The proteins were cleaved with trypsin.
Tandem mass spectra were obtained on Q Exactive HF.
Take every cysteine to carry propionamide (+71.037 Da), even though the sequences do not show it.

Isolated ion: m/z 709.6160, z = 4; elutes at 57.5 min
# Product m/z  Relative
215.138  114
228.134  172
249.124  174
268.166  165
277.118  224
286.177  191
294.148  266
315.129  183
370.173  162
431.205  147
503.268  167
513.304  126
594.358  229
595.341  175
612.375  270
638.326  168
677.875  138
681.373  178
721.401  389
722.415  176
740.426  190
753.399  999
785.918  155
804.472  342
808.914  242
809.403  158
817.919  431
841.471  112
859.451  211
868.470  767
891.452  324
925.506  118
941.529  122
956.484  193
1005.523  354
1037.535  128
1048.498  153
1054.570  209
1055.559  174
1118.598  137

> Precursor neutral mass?
2834.435 Da, where the mass equals 4 times (m/z − 1.00728).

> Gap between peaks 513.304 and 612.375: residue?
Spacing 99.071 -> valine (V), residue mass 99.068.

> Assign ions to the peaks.
294.148,y2
431.205,y3
868.470,y7
1005.523,y8
503.268,y8(2+)
1118.598,y9
681.373,y12(2+)
753.399,y14(2+)
817.919,y15(2+)
891.452,y16(2+)
1048.498,y19(2+)
638.326,y23(4+)
286.177,b3
513.304,b5
612.375,b6
740.426,b7
925.506,b9
1054.570,b10
277.118,y2-NH3
804.472,y7-CH4SO
941.529,y8-CH4SO
721.401,y14-CH4SO(2+)
785.918,y15-CH4SO(2+)
808.914,y15-H2O(2+)
809.403,y15-NH3(2+)
859.451,y16-CH4SO(2+)
268.166,b3-H2O
594.358,b6-H2O
595.341,b6-NH3
722.415,b7-H2O
1037.535,b10-NH3
215.138,int. TL
228.134,int. LN
315.129,int. GQE

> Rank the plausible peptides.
{"LATLNVQGQEFESGGSVIHPLNLHM[+15.9949]K": "very strong, 98%"}